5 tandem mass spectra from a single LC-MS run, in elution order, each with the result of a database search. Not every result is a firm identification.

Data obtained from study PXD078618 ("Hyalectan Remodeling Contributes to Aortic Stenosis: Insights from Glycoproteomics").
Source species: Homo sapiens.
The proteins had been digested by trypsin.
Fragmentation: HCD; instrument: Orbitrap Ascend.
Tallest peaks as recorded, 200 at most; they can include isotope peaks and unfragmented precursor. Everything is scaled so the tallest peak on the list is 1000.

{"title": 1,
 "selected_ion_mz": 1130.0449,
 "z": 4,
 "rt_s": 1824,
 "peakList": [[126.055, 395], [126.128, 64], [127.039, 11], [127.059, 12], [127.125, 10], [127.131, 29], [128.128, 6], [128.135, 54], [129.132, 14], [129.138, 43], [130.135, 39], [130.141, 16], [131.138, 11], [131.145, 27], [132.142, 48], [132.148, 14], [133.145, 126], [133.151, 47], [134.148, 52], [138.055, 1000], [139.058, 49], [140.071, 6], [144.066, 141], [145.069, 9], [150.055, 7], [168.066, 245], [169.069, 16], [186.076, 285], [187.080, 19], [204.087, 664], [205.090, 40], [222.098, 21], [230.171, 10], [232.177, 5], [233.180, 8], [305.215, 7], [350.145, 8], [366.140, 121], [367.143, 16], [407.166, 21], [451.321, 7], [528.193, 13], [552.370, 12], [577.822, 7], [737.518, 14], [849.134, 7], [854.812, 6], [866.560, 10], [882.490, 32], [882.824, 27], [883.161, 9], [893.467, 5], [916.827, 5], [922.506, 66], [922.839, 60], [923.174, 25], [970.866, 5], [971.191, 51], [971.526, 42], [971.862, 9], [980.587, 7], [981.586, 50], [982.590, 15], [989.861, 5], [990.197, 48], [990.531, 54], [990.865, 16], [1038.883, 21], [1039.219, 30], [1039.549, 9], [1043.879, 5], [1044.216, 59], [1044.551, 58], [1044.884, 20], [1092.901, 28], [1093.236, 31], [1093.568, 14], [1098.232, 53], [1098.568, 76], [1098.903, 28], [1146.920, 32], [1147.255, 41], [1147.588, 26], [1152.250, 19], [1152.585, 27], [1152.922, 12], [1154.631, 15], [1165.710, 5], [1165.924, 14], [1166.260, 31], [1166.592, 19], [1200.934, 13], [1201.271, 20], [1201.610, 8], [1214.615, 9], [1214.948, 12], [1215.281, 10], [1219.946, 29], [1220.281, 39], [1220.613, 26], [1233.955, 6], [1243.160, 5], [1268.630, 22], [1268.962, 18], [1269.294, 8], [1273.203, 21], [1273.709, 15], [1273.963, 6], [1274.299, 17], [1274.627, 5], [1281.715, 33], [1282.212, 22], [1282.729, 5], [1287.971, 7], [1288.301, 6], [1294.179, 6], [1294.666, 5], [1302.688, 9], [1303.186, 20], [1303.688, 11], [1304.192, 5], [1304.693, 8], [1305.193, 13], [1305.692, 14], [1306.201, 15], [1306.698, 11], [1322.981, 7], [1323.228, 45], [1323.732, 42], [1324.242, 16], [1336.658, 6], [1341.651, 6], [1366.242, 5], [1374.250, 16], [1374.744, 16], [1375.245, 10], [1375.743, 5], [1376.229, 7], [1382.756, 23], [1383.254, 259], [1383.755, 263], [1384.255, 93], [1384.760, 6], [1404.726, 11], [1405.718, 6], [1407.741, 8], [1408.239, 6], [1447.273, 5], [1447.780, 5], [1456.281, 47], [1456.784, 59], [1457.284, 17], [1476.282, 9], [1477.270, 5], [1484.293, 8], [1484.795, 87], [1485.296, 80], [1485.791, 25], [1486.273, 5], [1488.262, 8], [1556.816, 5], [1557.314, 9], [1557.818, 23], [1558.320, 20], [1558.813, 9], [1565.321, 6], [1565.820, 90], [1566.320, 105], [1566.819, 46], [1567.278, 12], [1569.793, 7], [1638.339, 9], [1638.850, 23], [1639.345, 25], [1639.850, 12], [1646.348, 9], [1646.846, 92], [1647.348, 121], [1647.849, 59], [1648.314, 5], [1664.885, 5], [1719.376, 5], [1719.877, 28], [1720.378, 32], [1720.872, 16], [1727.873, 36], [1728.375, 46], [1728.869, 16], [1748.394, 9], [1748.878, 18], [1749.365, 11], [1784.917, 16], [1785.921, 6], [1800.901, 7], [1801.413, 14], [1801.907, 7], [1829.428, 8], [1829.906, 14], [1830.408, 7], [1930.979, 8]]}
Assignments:
- 552.37: y2
- 1154.63: y7
- 737.52: b1
- 866.56: b2
- 981.59: b3
- 138.06: HexNAc fragment
- 144.07: HexNAc fragment
- 168.07: HexNAc-2H2O
- 186.08: HexNAc-H2O
- 204.09: HexNAc
- 366.14: HexHexNAc
- 528.19: Hex2HexNAc
- 922.51: Y1+++
- 990.20: Y2+++
- 1044.22: Y3+++
- 1098.23: Y4+++
- 1152.25: Y5+++
- 1281.72: Y0++
- 1383.25: Y1++
- 1484.80: Y2++
- 1565.82: Y3++
- 1646.85: Y4++
- 1727.87: Y5++
- 305.22: tag ion
- 126.13: tag reporter
- 127.13: tag reporter
- 127.13: tag reporter
- 128.13: tag reporter
- 128.14: tag reporter
- 129.13: tag reporter
- 129.14: tag reporter
- 130.14: tag reporter
- 130.14: tag reporter
- 131.14: tag reporter
- 131.15: tag reporter
- 132.14: tag reporter
- 132.15: tag reporter
- 133.15: tag reporter
- 133.15: tag reporter
- 134.15: tag reporter
- 139.06: HexNAc fragment isotope
- 145.07: HexNAc fragment isotope
- 169.07: HexNAc-2H2O isotope
- 187.08: HexNAc-H2O isotope
- 205.09: HexNAc isotope
- 367.14: HexHexNAc isotope
- 922.84: Y1+++ isotope
- 923.17: Y1+++ 2nd isotope
- 982.59: b3 isotope
- 990.53: Y2+++ isotope
- 990.87: Y2+++ 2nd isotope
- 1044.55: Y3+++ isotope
- 1044.88: Y3+++ 2nd isotope
- 1098.57: Y4+++ isotope
- 1098.90: Y4+++ 2nd isotope
- 1152.59: Y5+++ isotope
- 1152.92: Y5+++ 2nd isotope
- 1282.21: Y0++ isotope
- 1383.76: Y1++ isotope
- 1384.26: Y1++ 2nd isotope
- 1384.76: Y1++ 3rd isotope
- 1485.30: Y2++ isotope
- 1485.79: Y2++ 2nd isotope
- 1566.32: Y3++ isotope
- 1566.82: Y3++ 2nd isotope
- 1647.35: Y4++ isotope
- 1647.85: Y4++ 2nd isotope
- 1728.38: Y5++ isotope
- 1728.87: Y5++ 2nd isotope
Peptide call: [TMTpro]-K[TMTpro]EDALNETRESETK[TMTpro] with an N-glycan of about 1955 Da, composition not settled 0.90
Precursor neutral mass: 4516.150 Da

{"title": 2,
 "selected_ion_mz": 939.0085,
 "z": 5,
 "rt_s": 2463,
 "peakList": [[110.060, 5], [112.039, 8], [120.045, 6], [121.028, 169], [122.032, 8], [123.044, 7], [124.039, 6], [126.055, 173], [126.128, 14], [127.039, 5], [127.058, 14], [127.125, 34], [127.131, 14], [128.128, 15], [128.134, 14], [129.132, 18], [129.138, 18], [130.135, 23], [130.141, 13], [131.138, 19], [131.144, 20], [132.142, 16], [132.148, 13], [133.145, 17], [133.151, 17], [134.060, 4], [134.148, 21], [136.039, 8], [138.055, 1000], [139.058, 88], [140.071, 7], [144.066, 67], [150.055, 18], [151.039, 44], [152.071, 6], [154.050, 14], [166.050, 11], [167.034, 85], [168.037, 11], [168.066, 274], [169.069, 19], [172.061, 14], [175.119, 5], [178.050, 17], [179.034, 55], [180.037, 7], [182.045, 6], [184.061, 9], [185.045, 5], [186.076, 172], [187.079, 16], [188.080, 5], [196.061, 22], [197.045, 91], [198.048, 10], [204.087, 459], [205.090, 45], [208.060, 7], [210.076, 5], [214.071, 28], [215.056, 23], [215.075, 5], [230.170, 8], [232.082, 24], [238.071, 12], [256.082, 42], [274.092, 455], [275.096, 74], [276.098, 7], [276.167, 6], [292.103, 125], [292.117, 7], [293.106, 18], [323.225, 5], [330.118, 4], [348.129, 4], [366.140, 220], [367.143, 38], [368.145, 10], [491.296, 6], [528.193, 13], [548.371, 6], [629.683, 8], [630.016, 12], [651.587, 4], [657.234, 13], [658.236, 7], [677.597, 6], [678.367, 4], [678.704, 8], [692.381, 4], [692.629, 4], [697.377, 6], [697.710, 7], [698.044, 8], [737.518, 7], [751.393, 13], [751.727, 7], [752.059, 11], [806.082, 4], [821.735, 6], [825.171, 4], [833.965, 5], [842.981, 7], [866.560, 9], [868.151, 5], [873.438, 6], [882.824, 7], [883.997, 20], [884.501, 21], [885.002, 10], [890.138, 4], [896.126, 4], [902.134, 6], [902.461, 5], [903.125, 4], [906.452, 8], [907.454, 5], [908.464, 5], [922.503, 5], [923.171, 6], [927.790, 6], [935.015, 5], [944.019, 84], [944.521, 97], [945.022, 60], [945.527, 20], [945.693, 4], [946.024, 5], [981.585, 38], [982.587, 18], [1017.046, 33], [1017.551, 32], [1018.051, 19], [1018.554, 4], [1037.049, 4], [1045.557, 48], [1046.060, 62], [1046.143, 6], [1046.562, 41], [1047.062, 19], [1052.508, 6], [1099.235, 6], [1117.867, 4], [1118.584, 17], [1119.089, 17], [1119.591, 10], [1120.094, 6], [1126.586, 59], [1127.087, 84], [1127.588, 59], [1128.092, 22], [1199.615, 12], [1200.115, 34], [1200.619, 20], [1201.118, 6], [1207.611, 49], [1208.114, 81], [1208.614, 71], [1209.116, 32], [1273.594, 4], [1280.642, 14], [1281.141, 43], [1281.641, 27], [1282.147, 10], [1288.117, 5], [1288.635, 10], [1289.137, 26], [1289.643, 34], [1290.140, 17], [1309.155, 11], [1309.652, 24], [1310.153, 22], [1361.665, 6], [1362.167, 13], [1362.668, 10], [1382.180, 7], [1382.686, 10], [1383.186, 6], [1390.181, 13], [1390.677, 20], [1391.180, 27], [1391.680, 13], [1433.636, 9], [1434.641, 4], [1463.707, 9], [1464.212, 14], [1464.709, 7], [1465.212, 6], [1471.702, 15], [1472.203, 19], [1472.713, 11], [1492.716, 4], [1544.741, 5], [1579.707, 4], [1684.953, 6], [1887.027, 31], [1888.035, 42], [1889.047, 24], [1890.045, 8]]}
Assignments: none made
Peptide call: not identified
Precursor neutral mass: 4690.006 Da

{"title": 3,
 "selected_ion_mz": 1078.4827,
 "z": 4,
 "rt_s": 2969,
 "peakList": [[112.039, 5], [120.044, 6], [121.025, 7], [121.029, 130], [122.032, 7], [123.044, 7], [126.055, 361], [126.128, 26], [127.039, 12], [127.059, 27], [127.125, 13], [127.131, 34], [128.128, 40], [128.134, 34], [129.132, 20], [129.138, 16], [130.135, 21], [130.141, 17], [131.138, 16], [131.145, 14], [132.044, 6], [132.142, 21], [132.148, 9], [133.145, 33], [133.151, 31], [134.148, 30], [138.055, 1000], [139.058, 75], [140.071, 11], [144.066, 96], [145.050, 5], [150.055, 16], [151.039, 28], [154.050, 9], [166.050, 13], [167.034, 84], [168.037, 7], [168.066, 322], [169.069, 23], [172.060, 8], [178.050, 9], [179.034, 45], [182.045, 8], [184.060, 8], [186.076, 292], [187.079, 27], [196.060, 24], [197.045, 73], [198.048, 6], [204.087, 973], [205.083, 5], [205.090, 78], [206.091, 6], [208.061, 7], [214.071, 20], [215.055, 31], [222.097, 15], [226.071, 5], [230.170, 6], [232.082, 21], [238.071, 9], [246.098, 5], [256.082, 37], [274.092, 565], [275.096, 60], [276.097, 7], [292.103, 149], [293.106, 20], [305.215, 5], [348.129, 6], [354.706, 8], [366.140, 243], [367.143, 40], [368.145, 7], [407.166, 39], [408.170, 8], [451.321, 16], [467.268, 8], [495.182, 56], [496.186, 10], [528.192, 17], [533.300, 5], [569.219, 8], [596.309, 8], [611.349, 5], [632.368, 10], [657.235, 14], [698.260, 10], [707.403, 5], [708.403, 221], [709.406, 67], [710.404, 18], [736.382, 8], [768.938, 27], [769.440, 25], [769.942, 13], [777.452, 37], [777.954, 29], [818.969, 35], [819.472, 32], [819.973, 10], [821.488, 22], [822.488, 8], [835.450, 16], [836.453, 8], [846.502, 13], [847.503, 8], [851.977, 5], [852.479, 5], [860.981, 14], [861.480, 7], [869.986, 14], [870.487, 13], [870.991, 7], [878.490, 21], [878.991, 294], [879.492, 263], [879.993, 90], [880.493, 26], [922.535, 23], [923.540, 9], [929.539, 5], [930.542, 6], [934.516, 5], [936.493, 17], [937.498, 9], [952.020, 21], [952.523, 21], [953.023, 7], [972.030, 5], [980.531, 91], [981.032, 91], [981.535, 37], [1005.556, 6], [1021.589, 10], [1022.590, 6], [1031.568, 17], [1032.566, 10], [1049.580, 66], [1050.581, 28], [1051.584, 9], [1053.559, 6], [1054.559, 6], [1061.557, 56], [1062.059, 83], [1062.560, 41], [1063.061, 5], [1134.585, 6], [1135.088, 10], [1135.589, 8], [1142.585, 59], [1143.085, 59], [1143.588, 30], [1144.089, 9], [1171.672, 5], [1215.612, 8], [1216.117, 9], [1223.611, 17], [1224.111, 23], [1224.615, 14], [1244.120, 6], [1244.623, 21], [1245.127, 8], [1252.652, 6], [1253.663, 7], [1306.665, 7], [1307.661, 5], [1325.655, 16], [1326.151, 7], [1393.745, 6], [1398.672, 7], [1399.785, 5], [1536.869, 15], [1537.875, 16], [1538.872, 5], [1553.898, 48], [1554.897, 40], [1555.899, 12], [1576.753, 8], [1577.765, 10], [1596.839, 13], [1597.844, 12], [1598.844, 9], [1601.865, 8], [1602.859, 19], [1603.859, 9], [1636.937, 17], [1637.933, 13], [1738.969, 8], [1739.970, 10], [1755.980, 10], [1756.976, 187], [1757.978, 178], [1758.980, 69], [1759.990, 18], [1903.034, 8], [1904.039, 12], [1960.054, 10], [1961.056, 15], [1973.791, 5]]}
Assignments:
- 451.32: y1
- 708.40: y3
- 821.49: y4
- 922.54: y5
- 632.37: b4
- 846.50: b6
- 138.06: HexNAc fragment
- 144.07: HexNAc fragment
- 168.07: HexNAc-2H2O
- 186.08: HexNAc-H2O
- 204.09: HexNAc
- 274.09: NeuAc-H2O
- 292.10: NeuAc
- 366.14: HexHexNAc
- 528.19: Hex2HexNAc
- 657.24: HexHexNAcNeuAc
- 777.45: Y0++
- 878.99: Y1++
- 952.02: Y1+Fuc++
- 980.53: Y2++
- 1061.56: Y3++
- 1142.59: Y4++
- 1223.61: Y5++
- 1553.90: Y0
- 1756.98: Y1
- 1960.05: Y2
- 305.22: tag ion
- 126.13: tag reporter
- 127.13: tag reporter
- 127.13: tag reporter
- 128.13: tag reporter
- 128.13: tag reporter
- 129.13: tag reporter
- 129.14: tag reporter
- 130.14: tag reporter
- 130.14: tag reporter
- 131.14: tag reporter
- 131.15: tag reporter
- 132.14: tag reporter
- 132.15: tag reporter
- 133.15: tag reporter
- 133.15: tag reporter
- 134.15: tag reporter
- 139.06: HexNAc fragment isotope
- 169.07: HexNAc-2H2O isotope
- 187.08: HexNAc-H2O isotope
- 205.09: HexNAc isotope
- 206.09: HexNAc 2nd isotope
- 275.10: NeuAc-H2O isotope
- 276.10: NeuAc-H2O 2nd isotope
- 293.11: NeuAc isotope
- 367.14: HexHexNAc isotope
- 368.15: HexHexNAc 2nd isotope
- 709.41: y3 isotope
- 710.40: y3 2nd isotope
- 777.95: Y0++ isotope
- 822.49: y4 isotope
- 847.50: b6 isotope
- 879.49: Y1++ isotope
- 879.99: Y1++ 2nd isotope
- 880.49: Y1++ 3rd isotope
- 923.54: y5 isotope
- 952.52: Y1+Fuc++ isotope
- 953.02: Y1+Fuc++ 2nd isotope
- 981.03: Y2++ isotope
- 981.54: Y2++ 2nd isotope
- 1062.06: Y3++ isotope
- 1062.56: Y3++ 2nd isotope
- 1063.06: Y3++ 3rd isotope
- 1143.09: Y4++ isotope
- 1143.59: Y4++ 2nd isotope
- 1144.09: Y4++ 3rd isotope
- 1224.11: Y5++ isotope
- 1224.62: Y5++ 2nd isotope
- 1554.90: Y0 isotope
- 1555.90: Y0 2nd isotope
- 1757.98: Y1 isotope
- 1758.98: Y1 2nd isotope
- 1759.99: Y1 3rd isotope
- 1961.06: Y2 isotope
Peptide call: [TMTpro]-GGN[Glycan:HexNAc6Hex5Fuc1NeuAc2]VTLPC[Carbamidomethyl]K[TMTpro] 0.90
Modified residues: a TMTpro tag on the N-terminus, an N-glycan of composition HexNAc6Hex5Fuc1NeuAc2 on N3, carbamidomethylation on C8 and a TMTpro tag on K9
Protein's organism: Homo sapiens
Precursor neutral mass: 4309.902 Da

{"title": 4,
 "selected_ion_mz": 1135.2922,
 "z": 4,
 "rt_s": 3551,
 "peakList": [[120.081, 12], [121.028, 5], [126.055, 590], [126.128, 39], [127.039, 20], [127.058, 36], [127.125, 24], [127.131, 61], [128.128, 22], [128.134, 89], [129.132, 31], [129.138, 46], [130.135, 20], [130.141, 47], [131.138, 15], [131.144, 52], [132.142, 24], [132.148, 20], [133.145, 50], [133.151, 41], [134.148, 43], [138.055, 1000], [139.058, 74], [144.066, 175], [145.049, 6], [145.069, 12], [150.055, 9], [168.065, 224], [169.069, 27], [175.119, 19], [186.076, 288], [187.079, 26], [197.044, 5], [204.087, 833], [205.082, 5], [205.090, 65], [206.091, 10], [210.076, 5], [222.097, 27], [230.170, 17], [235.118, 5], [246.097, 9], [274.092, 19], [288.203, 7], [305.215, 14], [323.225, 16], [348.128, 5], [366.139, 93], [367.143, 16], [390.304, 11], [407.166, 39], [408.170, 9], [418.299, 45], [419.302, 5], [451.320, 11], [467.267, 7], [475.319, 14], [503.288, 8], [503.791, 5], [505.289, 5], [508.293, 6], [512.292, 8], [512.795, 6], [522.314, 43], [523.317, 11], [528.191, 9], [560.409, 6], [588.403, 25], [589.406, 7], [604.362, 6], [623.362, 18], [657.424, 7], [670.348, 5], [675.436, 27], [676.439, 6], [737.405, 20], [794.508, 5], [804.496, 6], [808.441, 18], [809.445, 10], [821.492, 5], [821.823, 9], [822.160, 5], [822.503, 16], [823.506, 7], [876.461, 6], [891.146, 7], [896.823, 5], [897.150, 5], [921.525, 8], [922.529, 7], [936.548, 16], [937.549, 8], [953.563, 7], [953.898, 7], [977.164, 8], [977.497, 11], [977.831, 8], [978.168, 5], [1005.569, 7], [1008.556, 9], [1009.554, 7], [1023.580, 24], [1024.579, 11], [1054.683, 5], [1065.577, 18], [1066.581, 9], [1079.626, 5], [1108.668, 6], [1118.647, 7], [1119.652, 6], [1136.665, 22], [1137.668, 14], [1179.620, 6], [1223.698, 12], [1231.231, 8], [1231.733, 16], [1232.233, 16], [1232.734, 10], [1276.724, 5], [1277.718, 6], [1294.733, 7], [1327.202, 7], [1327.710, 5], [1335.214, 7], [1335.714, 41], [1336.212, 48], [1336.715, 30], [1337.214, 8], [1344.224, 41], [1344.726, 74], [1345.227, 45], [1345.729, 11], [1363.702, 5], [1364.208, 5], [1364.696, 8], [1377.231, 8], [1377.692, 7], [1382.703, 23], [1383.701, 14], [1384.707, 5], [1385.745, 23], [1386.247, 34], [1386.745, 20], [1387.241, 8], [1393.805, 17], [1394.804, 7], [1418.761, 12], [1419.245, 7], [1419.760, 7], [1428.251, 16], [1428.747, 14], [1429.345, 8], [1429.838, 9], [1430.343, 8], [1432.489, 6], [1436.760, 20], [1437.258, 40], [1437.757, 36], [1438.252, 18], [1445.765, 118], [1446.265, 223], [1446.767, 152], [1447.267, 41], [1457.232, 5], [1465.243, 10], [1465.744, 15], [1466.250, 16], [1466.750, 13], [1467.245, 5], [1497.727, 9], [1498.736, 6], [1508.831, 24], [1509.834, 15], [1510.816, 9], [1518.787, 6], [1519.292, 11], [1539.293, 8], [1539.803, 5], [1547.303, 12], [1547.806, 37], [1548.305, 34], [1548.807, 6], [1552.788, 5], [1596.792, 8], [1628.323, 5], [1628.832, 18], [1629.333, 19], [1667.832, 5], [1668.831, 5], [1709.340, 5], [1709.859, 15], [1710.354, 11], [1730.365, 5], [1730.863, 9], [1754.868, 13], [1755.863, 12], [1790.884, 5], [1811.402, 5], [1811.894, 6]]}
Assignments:
- 175.12: y1
- 522.31: y4
- 623.36: y5
- 737.41: y6
- 808.44: y7
- 1065.58: y10
- 418.30: b1
- 475.32: b2
- 588.40: b3
- 675.44: b4
- 822.50: b5
- 936.55: b6
- 1023.58: b7
- 1223.70: b9
- 1393.81: b11
- 1508.83: b12
- 390.30: a1
- 794.51: a5
- 138.06: HexNAc fragment
- 144.07: HexNAc fragment
- 168.07: HexNAc-2H2O
- 186.08: HexNAc-H2O
- 204.09: HexNAc
- 366.14: HexHexNAc
- 1344.22: Y0++
- 1445.77: Y1++
- 1547.30: Y2++
- 235.12: int PH
- 120.08: imm(F)
- 305.22: tag ion
- 126.13: tag reporter
- 127.13: tag reporter
- 127.13: tag reporter
- 128.13: tag reporter
- 128.13: tag reporter
- 129.13: tag reporter
- 129.14: tag reporter
- 130.14: tag reporter
- 130.14: tag reporter
- 131.14: tag reporter
- 131.14: tag reporter
- 132.14: tag reporter
- 132.15: tag reporter
- 133.15: tag reporter
- 133.15: tag reporter
- 134.15: tag reporter
- 139.06: HexNAc fragment isotope
- 145.07: HexNAc fragment isotope
- 169.07: HexNAc-2H2O isotope
- 187.08: HexNAc-H2O isotope
- 205.09: HexNAc isotope
- 367.14: HexHexNAc isotope
- 419.30: b1 isotope
- 523.32: y4 isotope
- 589.41: b3 isotope
- 676.44: b4 isotope
- 809.45: y7 isotope
- 823.51: b5 isotope
- 937.55: b6 isotope
- 1024.58: b7 isotope
- 1066.58: y10 isotope
- 1344.73: Y0++ isotope
- 1345.23: Y0++ 2nd isotope
- 1345.73: Y0++ 3rd isotope
- 1394.80: b11 isotope
- 1446.27: Y1++ isotope
- 1446.77: Y1++ 2nd isotope
- 1447.27: Y1++ 3rd isotope
- 1509.83: b12 isotope
- 1547.81: Y2++ isotope
- 1548.31: Y2++ 2nd isotope
- 1548.81: Y2++ 3rd isotope
Peptide call: [TMTpro]-LGLSFNSISAVDNGSLANTPHLR plus an N-glycan near 1851 Da; its composition is open 0.90
Precursor neutral mass: 4537.140 Da

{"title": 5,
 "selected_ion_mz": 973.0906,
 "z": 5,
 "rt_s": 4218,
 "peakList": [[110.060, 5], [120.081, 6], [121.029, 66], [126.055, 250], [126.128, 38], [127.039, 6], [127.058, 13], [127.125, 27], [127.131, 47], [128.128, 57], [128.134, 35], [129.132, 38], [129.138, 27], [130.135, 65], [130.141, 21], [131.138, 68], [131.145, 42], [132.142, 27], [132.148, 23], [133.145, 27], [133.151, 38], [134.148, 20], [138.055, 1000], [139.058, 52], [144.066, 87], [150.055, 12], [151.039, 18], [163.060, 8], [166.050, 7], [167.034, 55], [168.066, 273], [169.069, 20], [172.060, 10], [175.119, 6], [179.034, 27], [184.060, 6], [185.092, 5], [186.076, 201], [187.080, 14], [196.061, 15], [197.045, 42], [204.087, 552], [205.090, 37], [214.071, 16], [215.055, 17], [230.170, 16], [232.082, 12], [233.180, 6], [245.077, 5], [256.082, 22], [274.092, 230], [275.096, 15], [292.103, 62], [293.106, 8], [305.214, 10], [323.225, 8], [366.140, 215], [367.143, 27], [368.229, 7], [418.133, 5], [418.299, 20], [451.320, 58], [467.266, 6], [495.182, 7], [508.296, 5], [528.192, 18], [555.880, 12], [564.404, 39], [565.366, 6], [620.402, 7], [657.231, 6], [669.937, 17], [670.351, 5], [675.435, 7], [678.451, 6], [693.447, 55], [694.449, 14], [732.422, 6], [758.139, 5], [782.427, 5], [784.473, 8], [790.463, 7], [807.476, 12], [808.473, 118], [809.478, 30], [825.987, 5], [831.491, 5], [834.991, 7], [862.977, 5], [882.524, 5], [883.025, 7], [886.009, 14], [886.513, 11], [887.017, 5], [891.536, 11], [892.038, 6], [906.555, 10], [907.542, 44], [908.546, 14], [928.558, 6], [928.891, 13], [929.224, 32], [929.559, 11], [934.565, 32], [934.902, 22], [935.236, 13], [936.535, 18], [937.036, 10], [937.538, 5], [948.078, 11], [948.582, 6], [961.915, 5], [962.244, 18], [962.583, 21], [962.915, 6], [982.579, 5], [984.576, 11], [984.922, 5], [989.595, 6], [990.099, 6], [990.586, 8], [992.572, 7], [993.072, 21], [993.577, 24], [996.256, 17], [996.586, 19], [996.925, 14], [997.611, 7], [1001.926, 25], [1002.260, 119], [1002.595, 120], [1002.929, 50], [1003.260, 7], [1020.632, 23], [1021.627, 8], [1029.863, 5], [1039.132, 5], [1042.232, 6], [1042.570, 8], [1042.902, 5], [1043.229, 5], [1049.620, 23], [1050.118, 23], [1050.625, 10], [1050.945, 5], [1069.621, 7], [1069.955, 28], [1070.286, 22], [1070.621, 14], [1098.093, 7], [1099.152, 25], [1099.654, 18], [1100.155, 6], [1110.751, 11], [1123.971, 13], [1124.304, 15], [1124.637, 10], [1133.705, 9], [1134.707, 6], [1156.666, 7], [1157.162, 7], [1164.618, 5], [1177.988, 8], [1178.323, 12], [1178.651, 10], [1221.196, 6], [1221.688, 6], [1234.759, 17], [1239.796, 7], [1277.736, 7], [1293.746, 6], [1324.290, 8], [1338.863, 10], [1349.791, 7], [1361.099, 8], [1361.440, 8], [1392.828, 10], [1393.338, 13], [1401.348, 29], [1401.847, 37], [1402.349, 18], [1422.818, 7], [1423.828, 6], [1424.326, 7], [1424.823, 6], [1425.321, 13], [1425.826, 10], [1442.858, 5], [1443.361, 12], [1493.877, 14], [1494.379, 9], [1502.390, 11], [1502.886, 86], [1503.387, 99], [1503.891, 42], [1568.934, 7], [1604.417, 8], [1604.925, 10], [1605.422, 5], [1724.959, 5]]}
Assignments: none made
Peptide call: unidentified
Precursor neutral mass: 4860.417 Da